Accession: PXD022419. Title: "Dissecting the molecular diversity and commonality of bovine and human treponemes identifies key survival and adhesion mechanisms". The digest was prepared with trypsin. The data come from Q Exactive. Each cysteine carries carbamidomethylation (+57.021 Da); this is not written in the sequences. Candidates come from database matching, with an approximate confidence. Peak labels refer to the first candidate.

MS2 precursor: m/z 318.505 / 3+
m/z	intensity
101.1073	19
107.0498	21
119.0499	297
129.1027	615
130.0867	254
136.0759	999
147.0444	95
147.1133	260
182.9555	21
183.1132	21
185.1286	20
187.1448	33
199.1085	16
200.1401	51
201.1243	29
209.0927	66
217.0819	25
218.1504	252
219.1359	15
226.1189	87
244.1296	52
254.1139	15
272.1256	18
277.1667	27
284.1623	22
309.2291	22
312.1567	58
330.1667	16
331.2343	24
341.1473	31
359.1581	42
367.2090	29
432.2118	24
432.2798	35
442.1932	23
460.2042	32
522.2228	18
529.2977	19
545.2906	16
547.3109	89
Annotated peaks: [(147.1133, "y1 +K"), (218.1504, "y2 +A"), (331.2343, "y3 +I"), (432.2798, "y4 +T"), (547.3109, "y5 +D"), (522.2228, "b4"), (129.1027, "y1-H2O"), (130.0867, "y1-NH3"), (200.1401, "y2-H2O"), (201.1243, "y2-NH3"), (529.2977, "y5-H2O"), (185.1286, "internal IA"), (217.0819, "internal DT"), (244.1296, "internal DK"), (312.1567, "internal DTI-H2O"), (330.1667, "internal DTI"), (359.1581, "internal DKD"), (460.2042, "internal DKDT"), (101.1073, "K immonium"), (136.0759, "Y immonium")]
First choice: YDKDTIAK (0.99)
Modifications: none; Elemental formula: C42H68N10O15; Explained intensity: 76%; Cleavages seen: 5 of 7; Order not shown by the fragments: Y1-K3